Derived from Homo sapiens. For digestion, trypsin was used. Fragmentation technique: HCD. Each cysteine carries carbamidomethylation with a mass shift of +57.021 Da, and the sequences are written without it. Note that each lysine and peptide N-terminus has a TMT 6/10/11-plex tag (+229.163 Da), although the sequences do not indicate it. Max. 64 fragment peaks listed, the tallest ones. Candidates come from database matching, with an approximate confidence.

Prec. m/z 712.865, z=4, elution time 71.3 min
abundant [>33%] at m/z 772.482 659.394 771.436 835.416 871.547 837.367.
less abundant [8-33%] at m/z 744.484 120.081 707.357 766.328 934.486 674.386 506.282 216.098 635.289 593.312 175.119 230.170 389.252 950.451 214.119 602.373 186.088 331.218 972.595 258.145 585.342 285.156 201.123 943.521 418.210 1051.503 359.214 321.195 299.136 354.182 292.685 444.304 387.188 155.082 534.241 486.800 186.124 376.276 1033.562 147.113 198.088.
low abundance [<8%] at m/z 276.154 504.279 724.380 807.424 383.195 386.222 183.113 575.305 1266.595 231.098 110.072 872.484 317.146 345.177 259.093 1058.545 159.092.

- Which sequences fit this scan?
  EFSNQVVGQVNVEMDATPGIDLTR
Estimated probability: 0.99

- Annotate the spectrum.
  y1 at 175.119 | y3 at 389.252 | y4 at 504.279 | y6 at 674.386 | y7 at 771.436 | y7++ at 386.222 | y8 at 872.484 | y9 at 943.521 | y10 at 1058.545 | b1 at 359.214 | b2 at 506.282 | b3 at 593.312 | b4 at 707.357 | b5 at 835.416 | b6 at 934.486 | b7 at 1033.562 | y3-H2O++ at 186.124 | b3-H2O at 575.305 | a1 at 331.218 | a5 at 807.424 | internal VGQ at 285.156 | internal PGID at 383.195 | Imm-F at 120.081 | cleaved tag at 230.170

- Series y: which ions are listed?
  y1, y3, y4, y6, y7, y8, y9 and y10.